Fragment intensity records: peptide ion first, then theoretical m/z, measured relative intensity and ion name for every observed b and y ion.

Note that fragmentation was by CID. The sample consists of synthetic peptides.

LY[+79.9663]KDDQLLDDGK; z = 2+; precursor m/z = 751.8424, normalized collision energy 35
319.1612 | 2600 = y3
330.6818 | 800 = y6(2+)
357.1210 | 4099 = b2
422.1678 | 300 = b6(2+)
434.1881 | 3101 = y4
452.2245 | 700 = y8(2+)
485.2160 | 1400 = b3
509.7380 | 500 = y9(2+)
535.2519 | 400 = b8(2+)
547.2722 | 4500 = y5
573.7855 | 3799 = y10(2+)
592.7654 | 1000 = b9(2+)
600.2429 | 3301 = b4
650.2789 | 1200 = b10(2+)
660.3563 | 3899 = y6
678.7896 | 2700 = b11(2+)
695.3003 | 6802 = y11(2+)
715.2698 | 10000 = b5
788.4149 | 2500 = y7
843.3284 | 1801 = b6
903.4418 | 2800 = y8
956.4125 | 2700 = b7
1018.4688 | 3799 = y9
1069.4966 | 3101 = b8
1146.5637 | 3701 = y10
1184.5234 | 4299 = b9
1299.5504 | 4800 = b10
1356.5719 | 1200 = b11

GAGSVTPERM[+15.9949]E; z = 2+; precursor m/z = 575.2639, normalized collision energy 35
273.1194 | 500 = b4
295.0958 | 300 = y2
339.1498 | 200 = y5(2+)
372.1878 | 2300 = b5
428.2196 | 300 = b9(2+)
439.2078 | 100 = y7(2+)
451.1969 | 700 = y3
473.2354 | 2100 = b6
482.7238 | 300 = y8(2+)
501.7373 | 1700 = b10(2+)
511.2346 | 1100 = y9(2+)
546.7531 | 200 = y10(2+)
677.2923 | 10000 = y5
699.3308 | 300 = b8
778.3400 | 10000 = y6
855.4319 | 600 = b9
877.4084 | 1300 = y7
964.4404 | 100 = y8
1002.4673 | 200 = b10

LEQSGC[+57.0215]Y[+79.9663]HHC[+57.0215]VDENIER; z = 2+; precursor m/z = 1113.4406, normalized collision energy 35
417.2456 | 400 = y3
531.2885 | 1000 = y4
596.7157 | 200 = b9(2+)
660.3311 | 5801 = y5
676.7310 | 200 = b10(2+)
726.2653 | 200 = b11(2+)
775.3581 | 3701 = y6
776.3060 | 800 = y11(2+)
848.3000 | 200 = b13(2+)
856.3213 | 500 = y12(2+)
874.4265 | 1899 = y7
884.8320 | 1100 = y13(2+)
905.3215 | 300 = b14(2+)
918.3063 | 300 = b7
928.3480 | 2900 = y14(2+)
992.3773 | 400 = y15(2+)
1026.3848 | 400 = b16(2+)
1034.4572 | 5298 = y8
1055.3652 | 10000 = b8
1056.8986 | 2800 = y16(2+)
1171.5160 | 6001 = y9
1192.4242 | 2700 = b9
1308.5750 | 3301 = y10
1352.4548 | 1200 = b10
1451.5232 | 1500 = b11
1551.6046 | 1000 = y11
1566.5502 | 7500 = b12
1695.5928 | 1500 = b13
1922.7197 | 400 = b15

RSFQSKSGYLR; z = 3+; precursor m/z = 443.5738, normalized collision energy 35
144.6051 | 118 = y2(2+)
175.1190 | 1177 = y1
226.1368 | 118 = y3(2+)
244.1404 | 118 = b2
260.1373 | 118 = b4(2+)
288.2030 | 471 = y2
298.1635 | 471 = y5(2+)
303.6534 | 588 = b5(2+)
362.2110 | 588 = y6(2+)
367.7008 | 471 = b6(2+)
391.2088 | 941 = b3
405.7271 | 1059 = y7(2+)
411.2169 | 2705 = b7(2+)
451.2664 | 941 = y3
469.7563 | 235 = y8(2+)
508.2878 | 3647 = y4
519.2674 | 3176 = b4
521.2593 | 353 = b9(2+)
543.2905 | 471 = y9(2+)
577.8013 | 1882 = b10(2+)
586.8066 | 706 = y10(2+)
595.3198 | 10000 = y5
606.2994 | 3530 = b5
723.4148 | 353 = y6
734.3944 | 941 = b6
810.4468 | 353 = y7

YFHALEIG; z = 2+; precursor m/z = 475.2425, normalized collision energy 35
189.1234 | 1300 = y2
318.1660 | 200 = y3
381.1845 | 600 = b6(2+)
437.7265 | 10000 = b7(2+)
448.1979 | 200 = b3
519.2350 | 200 = b4
632.3191 | 800 = b5
761.3617 | 5098 = b6
874.4457 | 300 = b7

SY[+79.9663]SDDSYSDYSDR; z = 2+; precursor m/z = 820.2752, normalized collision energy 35
290.1459 | 300 = y2
331.0690 | 2900 = b2
377.1779 | 2400 = y3
418.1010 | 1000 = b3
496.7014 | 100 = y8(2+)
533.1279 | 1200 = b4
540.2413 | 3601 = y4
611.7284 | 200 = y10(2+)
648.1549 | 2800 = b5
655.2682 | 3101 = y5
735.1869 | 1400 = b6
742.3002 | 10000 = y6
776.7592 | 900 = y12(2+)
898.2502 | 1700 = b7
905.3635 | 4199 = y7
985.2823 | 700 = b8
992.3956 | 4800 = y8
1100.3092 | 2000 = b9
1107.4225 | 2700 = y9
1222.4495 | 1801 = y10
1263.3726 | 1500 = b10
1309.4814 | 5200 = y11
1350.4045 | 100 = b11
1465.4315 | 500 = b12

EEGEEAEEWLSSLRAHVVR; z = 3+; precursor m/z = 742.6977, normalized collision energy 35
259.0925 | 300 = b2
316.1139 | 900 = b3
369.2301 | 700 = y6(2+)
425.7721 | 200 = y7(2+)
445.1565 | 200 = b4
469.2881 | 1899 = y8(2+)
510.3147 | 200 = y4
512.8041 | 2500 = y9(2+)
569.3462 | 1700 = y10(2+)
574.1991 | 100 = b5
581.3518 | 400 = y5
645.2362 | 200 = b6
662.3859 | 1899 = y11(2+)
726.9072 | 4299 = y12(2+)
774.2788 | 100 = b7
791.4285 | 7402 = y13(2+)
826.9470 | 10000 = y14(2+)
891.4683 | 7598 = y15(2+)
955.9896 | 200 = y16(2+)
976.9529 | 300 = b17(2+)
984.5003 | 3601 = y17(2+)
1049.0216 | 100 = y18(2+)

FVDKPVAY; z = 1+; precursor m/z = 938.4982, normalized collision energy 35
362.1711 | 1200 = b3
449.2395 | 1801 = y4
490.2660 | 1300 = b4
577.3344 | 1000 = y5
587.3188 | 2300 = b5
686.3872 | 2700 = b6
692.3614 | 1500 = y6
757.4243 | 10000 = b7

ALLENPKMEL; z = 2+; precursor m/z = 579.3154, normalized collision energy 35
185.1284 | 1300 = b2
261.1445 | 1000 = y2
298.2125 | 2100 = b3
366.1915 | 100 = y6(2+)
383.7265 | 200 = b7(2+)
392.1850 | 1200 = y3
427.2551 | 2700 = b4
430.7128 | 200 = y7(2+)
449.2468 | 700 = b8(2+)
487.2548 | 5898 = y8(2+)
513.7681 | 10000 = b9(2+)
520.2800 | 400 = y4
541.2980 | 3201 = b5
543.7968 | 900 = y9(2+)
617.3327 | 6401 = y5
638.3508 | 200 = b6
731.3756 | 6699 = y6
766.4457 | 1600 = b7
860.4182 | 5098 = y7
897.4863 | 2700 = b8
973.5023 | 4900 = y8
1026.5288 | 4700 = b9

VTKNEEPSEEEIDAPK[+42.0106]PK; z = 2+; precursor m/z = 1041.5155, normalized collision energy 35
414.2711 | 300 = y3
443.2613 | 400 = b4
511.3239 | 1500 = y4
572.3038 | 500 = b5
582.3610 | 5498 = y5
697.3879 | 1000 = y6
701.3464 | 2800 = b6
798.3992 | 300 = b7
810.4720 | 700 = y7
877.4100 | 100 = y15(2+)
885.4312 | 100 = b8
939.5146 | 1000 = y8
941.4575 | 2100 = y16(2+)
968.4627 | 200 = b17(2+)
991.9813 | 600 = y17(2+)
1014.4738 | 600 = b9
1068.5571 | 800 = y9
1143.5165 | 500 = b10
1197.5997 | 300 = y10
1272.5590 | 400 = b11
1284.6318 | 500 = y11
1381.6846 | 10000 = y12
1385.6431 | 900 = b12
1500.6700 | 4299 = b13
1510.7272 | 1700 = y13
1571.7072 | 700 = b14
1639.7698 | 800 = y14
1753.8126 | 800 = y15
1838.8655 | 700 = b16